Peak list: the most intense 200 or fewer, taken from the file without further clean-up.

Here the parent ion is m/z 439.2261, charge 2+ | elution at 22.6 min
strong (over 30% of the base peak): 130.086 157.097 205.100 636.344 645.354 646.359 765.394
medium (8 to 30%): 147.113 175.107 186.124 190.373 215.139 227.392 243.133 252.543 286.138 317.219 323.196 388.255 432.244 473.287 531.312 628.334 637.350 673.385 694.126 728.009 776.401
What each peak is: 147.113 y1 +K, 317.219 y3 +GL, 432.244 y4 +D, 531.312 y5 +V, 645.354 y6 +N, 776.401 y7 +M, 130.086 y1-NH3, 628.334 y6-NH3, 205.100 a2, 286.138 internal-DGL, 646.359 y6 iso1
Potential peptides:
1) TMNVDGLK (confidence 99%)
Modified residues: none
Elemental formula: C36H64N10O13S
Monoisotopic mass: 876.4375 Da
Error: +0.2 ppm
Matched intensity: 47%
Cleavages seen: 6 of 7
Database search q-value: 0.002
Species: Escherichia coli
Measured neutral mass: 876.438 Da
Stretches of unproven order: G6-L7

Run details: Species in the dataset: Escherichia coli and Saccharomyces cerevisiae. Sample details: material: recombinant Trx-Pol32 RBM (aa 248-264) fusion protein expressed in E. coli; treatment: in vitro kinase reaction with TAP-tagged Cdc7. The proteins underwent trypsin digestion. Data were collected with HCD fragmentation on Orbitrap Exploris 480.